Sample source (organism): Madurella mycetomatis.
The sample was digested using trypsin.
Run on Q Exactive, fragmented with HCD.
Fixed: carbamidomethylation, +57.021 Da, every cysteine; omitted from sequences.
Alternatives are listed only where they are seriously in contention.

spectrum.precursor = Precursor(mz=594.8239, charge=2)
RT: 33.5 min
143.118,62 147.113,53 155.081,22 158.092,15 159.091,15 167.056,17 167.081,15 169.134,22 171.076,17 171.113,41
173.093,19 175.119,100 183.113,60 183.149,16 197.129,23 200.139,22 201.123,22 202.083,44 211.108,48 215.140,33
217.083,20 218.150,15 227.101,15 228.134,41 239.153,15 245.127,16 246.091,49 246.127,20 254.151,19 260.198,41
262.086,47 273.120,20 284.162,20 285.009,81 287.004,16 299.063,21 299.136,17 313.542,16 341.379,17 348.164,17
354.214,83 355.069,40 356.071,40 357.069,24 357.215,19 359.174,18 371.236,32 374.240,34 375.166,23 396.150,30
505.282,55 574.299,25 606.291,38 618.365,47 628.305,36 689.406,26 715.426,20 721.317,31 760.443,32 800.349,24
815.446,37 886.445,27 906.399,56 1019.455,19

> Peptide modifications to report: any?
No, there is none to report.

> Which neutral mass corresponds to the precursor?
From (m/z − 1.00728) × 2 we get 1187.633 Da.

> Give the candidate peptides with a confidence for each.
LNSNAALMNIK
Confidence: very high, 99%

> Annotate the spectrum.
147.113 (y(1)), 200.139 (a(2)), 211.108 (b(2)-NH3), 228.134 (b(2)), 260.198 (y(2)), 273.120 (int. SNA), 357.215 (y(3)-NH3), 359.174 (int. LMN), 374.240 (y(3)), 505.282 (y(4)), 618.365 (y(5)), 689.406 (y(6)), 760.443 (y(7))

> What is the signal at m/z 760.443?
Peak m/z 760.443 -> y(7): the last 7 residues (AALMNIK), charge 1+.